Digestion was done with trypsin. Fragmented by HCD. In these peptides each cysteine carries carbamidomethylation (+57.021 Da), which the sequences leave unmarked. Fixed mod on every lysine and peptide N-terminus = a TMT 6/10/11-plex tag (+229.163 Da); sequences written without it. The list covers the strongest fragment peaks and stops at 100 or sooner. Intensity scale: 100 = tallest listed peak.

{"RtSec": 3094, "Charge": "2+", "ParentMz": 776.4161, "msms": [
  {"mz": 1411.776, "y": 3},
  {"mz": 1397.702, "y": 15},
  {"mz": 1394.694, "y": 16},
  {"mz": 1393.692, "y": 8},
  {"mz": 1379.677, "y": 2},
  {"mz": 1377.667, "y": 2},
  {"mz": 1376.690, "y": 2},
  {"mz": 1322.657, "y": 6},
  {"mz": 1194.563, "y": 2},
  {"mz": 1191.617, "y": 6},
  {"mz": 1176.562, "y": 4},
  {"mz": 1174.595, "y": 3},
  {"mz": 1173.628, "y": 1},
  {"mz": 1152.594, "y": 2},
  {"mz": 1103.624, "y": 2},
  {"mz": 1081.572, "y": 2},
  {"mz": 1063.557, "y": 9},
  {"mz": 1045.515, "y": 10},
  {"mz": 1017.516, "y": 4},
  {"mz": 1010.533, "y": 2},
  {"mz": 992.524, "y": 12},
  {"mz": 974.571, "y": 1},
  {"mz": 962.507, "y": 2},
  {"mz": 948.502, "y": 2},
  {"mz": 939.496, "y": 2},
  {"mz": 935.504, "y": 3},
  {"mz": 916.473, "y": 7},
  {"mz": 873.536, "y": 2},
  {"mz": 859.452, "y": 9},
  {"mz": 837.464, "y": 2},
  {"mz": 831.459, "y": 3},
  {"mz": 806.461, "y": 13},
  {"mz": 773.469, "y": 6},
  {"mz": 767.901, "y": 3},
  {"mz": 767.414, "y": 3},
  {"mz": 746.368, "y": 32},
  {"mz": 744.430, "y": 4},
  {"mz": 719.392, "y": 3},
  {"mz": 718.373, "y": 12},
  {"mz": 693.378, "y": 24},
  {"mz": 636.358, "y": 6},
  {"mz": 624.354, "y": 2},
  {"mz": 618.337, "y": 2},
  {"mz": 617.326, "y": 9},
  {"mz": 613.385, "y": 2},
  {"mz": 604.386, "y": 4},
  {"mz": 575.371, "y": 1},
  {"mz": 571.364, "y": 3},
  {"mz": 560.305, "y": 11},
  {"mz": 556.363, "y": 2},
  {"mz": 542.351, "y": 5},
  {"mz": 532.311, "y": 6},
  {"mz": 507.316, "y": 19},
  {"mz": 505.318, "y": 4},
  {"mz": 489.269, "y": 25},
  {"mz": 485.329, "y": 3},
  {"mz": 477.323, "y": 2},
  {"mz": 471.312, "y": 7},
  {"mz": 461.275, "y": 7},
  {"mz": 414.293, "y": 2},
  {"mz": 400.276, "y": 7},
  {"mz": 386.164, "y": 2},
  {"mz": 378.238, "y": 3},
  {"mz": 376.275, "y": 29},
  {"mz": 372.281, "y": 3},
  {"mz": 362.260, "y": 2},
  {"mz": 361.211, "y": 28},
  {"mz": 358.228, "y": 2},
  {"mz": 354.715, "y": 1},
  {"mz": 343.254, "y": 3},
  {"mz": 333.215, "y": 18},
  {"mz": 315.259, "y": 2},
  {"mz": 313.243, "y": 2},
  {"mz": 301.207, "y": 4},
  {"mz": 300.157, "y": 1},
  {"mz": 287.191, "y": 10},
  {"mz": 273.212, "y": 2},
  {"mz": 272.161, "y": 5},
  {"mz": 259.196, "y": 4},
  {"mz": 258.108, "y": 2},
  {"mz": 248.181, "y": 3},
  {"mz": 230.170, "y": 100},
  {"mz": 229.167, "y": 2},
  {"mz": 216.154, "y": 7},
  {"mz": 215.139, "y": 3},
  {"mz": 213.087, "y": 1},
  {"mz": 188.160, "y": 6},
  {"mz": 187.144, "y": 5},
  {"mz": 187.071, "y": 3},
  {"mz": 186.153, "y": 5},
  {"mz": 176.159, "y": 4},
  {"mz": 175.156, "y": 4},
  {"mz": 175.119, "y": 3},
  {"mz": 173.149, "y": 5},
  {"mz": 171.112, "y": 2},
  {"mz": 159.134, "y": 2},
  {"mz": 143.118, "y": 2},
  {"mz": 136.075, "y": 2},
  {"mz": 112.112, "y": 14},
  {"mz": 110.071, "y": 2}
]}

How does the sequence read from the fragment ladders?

The precursor ion at m/z 776.4161 carries charge 2+, so its neutral mass is 1550.818 Da.

y series, C-terminal end first, starting from the mass of water plus a proton (19.018):
y1 376.275: +357.257 = K(+229.16)
y2 507.316: +131.041 = M
y3 636.358: +129.042 = E
y4 693.378: +57.020 = G
y5 806.461: +113.083 = L/I
y6 935.504: +129.043 = E
y7 992.524: +57.020 = G
y8 1063.557: +71.033 = A
y9 1191.617: +128.060 = Q
Subtracting the last y ion from MH+: 360.21 = M with the terminal +229.16

b series, N-terminal residue first, counted from a proton (1.007):
b1 361.211: +360.204 = M with the terminal +229.16
b2 489.269: +128.058 = Q
b3 560.305: +71.036 = A
b4 617.326: +57.021 = G
b5 746.368: +129.042 = E
b6 859.452: +113.084 = L/I
b7 916.473: +57.021 = G
b8 1045.515: +129.042 = E
b9 1176.562: +131.047 = M
Whole peptide (MH+, less water) minus the last b ion: 357.25 = K(+229.16)

Peptide matched to the spectrum: MQAGEIGEMK, computed mass 1550.820 Da. The masses do not tell L from I, so that choice is not read from the ladders.

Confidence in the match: very strong
Peak assignments: y1 +K = 376.275 | y2 +M = 507.316 | y3 +E = 636.358 | y4 +G = 693.378 | y5 +I = 806.461 | y6 +E = 935.504 | y7 +G = 992.524 | y8 +A = 1063.557 | y9 +Q = 1191.617 | b1 +M = 361.211 | b2 +Q = 489.269 | b3 +A = 560.305 | b4 +G = 617.326 | b5 +E = 746.368 | b6 +I = 859.452 | b7 +G = 916.473 | b8 +E = 1045.515 | b9 +M = 1176.562 | y9-NH3 = 1174.595 | a1 = 333.215 | a2 = 461.275 | a3 = 532.311 | a5 = 718.373 | a6 = 831.459 | a8 = 1017.516 | prec-H2O²⁺ = 767.414 | prec-NH3²⁺ = 767.901 | int(IG-CO) = 143.118 | int(IG) = 171.112 | int(GE) = 187.071 | int(AGE) = 258.108 | int(GEI) = 300.157 | int(QAGE) = 386.164 | intact tag = 230.170
Another precursor seems to contribute: ALAAGGYDVEK [z=2] - b2 = 414.293 | b3 = 485.329 | y2 = 505.318 | b4 = 556.363 | y3 = 604.386 | b5 = 613.385 | y6 = 939.496 | b8 = 948.502